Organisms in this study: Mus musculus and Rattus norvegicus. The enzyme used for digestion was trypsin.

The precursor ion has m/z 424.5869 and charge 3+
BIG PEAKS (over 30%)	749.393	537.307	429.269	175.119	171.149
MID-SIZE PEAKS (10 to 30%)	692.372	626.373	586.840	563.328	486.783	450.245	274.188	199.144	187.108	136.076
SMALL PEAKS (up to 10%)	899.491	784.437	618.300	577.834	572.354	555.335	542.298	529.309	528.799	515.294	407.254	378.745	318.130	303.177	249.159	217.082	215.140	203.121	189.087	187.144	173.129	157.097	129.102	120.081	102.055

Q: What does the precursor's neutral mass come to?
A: (m/z − 1.00728) × 3 = 1270.739 Da.

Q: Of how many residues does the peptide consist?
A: A total of 11 residues.

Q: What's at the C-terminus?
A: Arginine, written R.

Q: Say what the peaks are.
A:
y1	175.119
y6 2+	378.745
y7 2+	429.269
y8 2+	486.783
y9 2+	537.307
y10 2+	586.840
b2	199.144
y4-NH3	555.335
y5-NH3	626.373
y10-H2O 2+	577.834
a2	171.149
int. TL-CO	187.144
int. TD-CO	189.087
int. TL	215.140
int. TD	217.082
int. TDT	318.130

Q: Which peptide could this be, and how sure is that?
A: VVTDTLAQIRR [99%]

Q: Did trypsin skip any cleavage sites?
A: Missed cleavages: 1; C-terminal to R10.

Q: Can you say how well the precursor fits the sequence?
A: The error is +2.5 ppm, given a calculated m/z of 424.5859.

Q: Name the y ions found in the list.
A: y1, y6, y7, y8, y9 and y10.

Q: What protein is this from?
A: SRC kinase signaling inhibitor 1 (Srcin1, Q9QXY2, Rattus norvegicus), residues 851 to 861.